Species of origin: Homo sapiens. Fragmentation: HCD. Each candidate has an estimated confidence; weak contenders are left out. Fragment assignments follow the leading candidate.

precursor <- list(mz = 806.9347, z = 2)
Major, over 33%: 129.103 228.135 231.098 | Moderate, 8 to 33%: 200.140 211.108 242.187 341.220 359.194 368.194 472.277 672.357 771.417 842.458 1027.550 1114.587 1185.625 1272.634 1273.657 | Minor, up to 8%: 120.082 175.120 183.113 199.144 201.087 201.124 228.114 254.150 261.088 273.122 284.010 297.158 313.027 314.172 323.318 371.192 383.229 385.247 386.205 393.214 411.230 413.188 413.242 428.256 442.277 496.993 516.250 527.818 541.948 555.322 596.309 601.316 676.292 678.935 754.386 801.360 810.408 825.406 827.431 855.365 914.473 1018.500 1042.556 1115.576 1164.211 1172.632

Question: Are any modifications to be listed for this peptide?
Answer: No modification to report.

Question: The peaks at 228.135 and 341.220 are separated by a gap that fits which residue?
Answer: Gap: 113.085 | Match: leucine or isoleucine (L/I) | Residue mass: 113.084

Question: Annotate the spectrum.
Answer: 231.098 y2 | 359.194 y3 | 472.277 y4 | 601.316 y5 | 672.357 y6 | 771.417 y7 | 842.458 y8 | 1027.550 y10 | 1114.587 y11 | 1185.625 y12 | 1272.634 y13 | 228.135 b2 | 341.220 b3 | 428.256 b4 | 211.108 b2-NH3 | 411.230 b4-NH3 | 754.386 b8-NH3 | 825.406 b9-NH3 | 200.140 a2 | 183.113 int. LS-H2O | 201.087 int. AE | 201.124 int. LS | 242.187 int. LK | 273.122 int. ASN | 314.172 int. AEL | 371.192 int. AVAE | 386.205 int. NLSA | 413.242 int. VAEL

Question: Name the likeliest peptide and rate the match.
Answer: LNLSASNAAVAELKPD - firm

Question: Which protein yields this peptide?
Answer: Trafficking protein particle complex subunit 13 (TRAPPC13, A5PLN9), residues 110 to 125.

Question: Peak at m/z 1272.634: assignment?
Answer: The ion y13 accounts for m/z 1272.634: the last 13 residues (SASNAAVAELKPD), charge 1+.